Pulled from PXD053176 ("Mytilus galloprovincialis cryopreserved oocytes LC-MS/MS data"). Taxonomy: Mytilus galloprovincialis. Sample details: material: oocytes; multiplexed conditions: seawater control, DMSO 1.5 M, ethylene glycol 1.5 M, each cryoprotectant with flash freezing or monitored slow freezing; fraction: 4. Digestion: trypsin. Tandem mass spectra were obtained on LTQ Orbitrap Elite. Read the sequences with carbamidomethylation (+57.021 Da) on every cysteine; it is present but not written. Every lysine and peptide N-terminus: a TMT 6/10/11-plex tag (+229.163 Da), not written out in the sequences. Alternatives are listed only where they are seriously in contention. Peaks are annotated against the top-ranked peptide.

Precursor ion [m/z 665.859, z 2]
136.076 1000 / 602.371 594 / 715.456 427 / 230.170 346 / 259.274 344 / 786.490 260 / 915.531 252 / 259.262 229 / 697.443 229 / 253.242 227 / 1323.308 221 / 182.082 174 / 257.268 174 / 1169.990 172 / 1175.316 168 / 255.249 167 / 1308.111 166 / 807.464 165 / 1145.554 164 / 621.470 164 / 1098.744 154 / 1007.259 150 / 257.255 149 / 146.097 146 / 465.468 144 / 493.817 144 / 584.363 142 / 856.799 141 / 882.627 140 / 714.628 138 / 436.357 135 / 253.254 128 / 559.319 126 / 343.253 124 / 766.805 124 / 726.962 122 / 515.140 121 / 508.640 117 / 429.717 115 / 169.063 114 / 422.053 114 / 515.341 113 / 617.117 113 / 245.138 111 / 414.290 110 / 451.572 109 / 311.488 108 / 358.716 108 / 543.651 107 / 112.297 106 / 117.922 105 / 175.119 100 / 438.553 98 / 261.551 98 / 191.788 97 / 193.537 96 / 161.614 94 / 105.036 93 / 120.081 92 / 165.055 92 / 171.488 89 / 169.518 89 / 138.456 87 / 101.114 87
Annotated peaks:
182.082: y1 +Y
343.253: b1 +I
414.290: b2 +A
515.341: b3 +T
602.371: b4 +S
715.456: b5 +L
786.490: b6 +A
915.531: b7 +E
584.363: b4-H2O
697.443: b5-H2O
136.076: imm Y
230.170: intact tag
Leading candidate: IATSLAEYAY
Confidence: 0.99
Mods: only the fixed ones | Chemical formula: C59[13C]4H96N11[15N]O19 | Calculated mass: 1329.7019 Da | Intensity explained: 35% | Bond coverage: 8 of 9 | Protein's organism: Mytilus galloprovincialis | Order not shown by the fragments: Y8-A9